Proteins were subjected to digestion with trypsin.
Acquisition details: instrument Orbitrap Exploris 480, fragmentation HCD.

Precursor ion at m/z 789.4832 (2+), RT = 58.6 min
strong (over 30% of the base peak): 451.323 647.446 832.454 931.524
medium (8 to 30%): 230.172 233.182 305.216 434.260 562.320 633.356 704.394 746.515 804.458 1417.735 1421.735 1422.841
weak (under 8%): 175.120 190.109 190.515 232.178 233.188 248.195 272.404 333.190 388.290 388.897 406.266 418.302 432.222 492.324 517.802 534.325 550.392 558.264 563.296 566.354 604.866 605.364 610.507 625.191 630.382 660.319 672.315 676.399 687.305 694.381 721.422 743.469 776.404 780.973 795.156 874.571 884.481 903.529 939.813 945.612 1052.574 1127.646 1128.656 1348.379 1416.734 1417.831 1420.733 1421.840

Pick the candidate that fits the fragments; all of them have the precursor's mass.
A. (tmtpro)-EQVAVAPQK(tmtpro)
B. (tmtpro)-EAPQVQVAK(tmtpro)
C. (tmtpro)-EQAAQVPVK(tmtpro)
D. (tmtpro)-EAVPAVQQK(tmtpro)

C = (tmtpro)-EQAAQVPVK(tmtpro).

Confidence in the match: confident
Ion assignments: intact tag 305.216; a1 406.266; b1 434.260; y1 451.323; a2 534.325; y2 550.392; b2 562.320; a3 605.364; b3 633.356; y3 647.446; a4 676.399; b4 704.394; y4 746.515; precursor-NH3(2+) 780.973; a5 804.458; b5 832.454; y5 874.571; a6 903.529; b6 931.524; y6 945.612; b8 1127.646; b8+i 1128.656